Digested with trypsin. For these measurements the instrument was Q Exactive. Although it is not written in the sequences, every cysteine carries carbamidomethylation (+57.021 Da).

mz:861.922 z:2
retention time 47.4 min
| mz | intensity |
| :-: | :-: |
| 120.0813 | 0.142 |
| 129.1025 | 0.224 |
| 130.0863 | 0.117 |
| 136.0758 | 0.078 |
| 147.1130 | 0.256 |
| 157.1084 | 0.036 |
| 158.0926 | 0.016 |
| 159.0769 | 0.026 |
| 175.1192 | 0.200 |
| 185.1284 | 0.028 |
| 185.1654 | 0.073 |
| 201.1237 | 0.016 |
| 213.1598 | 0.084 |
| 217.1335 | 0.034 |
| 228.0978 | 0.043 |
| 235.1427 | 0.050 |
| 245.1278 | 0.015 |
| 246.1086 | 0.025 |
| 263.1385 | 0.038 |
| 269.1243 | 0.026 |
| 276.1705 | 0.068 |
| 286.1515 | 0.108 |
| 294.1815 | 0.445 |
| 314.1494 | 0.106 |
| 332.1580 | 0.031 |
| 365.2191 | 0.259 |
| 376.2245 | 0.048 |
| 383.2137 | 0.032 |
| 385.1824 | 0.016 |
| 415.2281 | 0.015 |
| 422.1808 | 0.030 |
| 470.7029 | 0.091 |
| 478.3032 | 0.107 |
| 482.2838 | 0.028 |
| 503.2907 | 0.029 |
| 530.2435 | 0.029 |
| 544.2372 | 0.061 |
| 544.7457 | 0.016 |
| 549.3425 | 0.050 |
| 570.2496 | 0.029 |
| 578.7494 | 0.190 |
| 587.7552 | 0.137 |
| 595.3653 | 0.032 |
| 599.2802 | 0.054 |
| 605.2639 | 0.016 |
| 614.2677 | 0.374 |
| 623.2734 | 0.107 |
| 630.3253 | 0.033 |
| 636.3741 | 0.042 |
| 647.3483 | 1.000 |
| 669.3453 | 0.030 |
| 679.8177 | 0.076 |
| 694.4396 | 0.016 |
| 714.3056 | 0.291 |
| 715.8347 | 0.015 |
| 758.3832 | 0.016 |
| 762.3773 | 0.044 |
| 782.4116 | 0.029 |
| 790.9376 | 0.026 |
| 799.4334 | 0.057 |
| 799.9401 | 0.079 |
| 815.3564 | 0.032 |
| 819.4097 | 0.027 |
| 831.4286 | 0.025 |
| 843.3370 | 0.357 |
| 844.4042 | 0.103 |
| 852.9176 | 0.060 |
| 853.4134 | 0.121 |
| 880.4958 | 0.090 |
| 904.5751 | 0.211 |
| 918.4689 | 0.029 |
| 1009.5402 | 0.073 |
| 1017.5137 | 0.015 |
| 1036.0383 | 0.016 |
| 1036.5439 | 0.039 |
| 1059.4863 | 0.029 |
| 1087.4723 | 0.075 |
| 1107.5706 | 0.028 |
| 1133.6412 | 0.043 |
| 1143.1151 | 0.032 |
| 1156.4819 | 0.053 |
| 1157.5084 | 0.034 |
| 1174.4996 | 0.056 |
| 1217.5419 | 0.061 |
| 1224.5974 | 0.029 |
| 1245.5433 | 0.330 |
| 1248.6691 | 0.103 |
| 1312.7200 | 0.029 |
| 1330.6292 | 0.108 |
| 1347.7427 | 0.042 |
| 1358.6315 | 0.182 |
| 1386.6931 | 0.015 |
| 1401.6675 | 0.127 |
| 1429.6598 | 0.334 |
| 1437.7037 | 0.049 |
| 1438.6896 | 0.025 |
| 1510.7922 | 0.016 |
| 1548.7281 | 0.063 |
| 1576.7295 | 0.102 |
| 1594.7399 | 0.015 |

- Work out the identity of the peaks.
  immonium F 120.0813, y1-H2O+ 129.1025, y1-NH3+ 130.0863, y1+ 147.1130, int(SA) 159.0769, int(AL) 185.1284, int(PF-CO) 217.1335, int(PF) 245.1278, b2-NH3+ 269.1243, y2-H2O+ 276.1705, b2+ 286.1515, y2+ 294.1815, y3+ 365.2191, y7-H2O++ 383.2137, b7++ 422.1808, b8++ 470.7029, y4+ 478.3032, b9++ 544.2372, y5+ 549.3425, b10-H2O++ 578.7494, b10++ 587.7552, b5+ 599.2802, b11-H2O++ 614.2677, b11++ 623.2734, y6+ 636.3741, b12++ 679.8177, b6+ 714.3056, p-H2O++ 852.9176, p-NH3++ 853.4134, y8+ 880.4958, y9+ 1009.5402, b9+ 1087.4723, b10-H2O+ 1156.4819, b10+ 1174.4996, a11+ 1217.5419, b11+ 1245.5433, a12+ 1330.6292, b12+ 1358.6315, a13+ 1401.6675, b13+ 1429.6598, y13+ 1437.7037, y14-H2O+ 1548.7281, b14+ 1576.7295

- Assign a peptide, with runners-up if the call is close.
  REPSEDEPFSALAFK
How sure: firm

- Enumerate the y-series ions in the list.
  y1, y2, y3, y4, y5, y6, y8, y9 and y13.

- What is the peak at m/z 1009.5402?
  Ion y9+ is the peak at m/z 1009.5402: the last 9 residues (EPFSALAFK), charge 1+.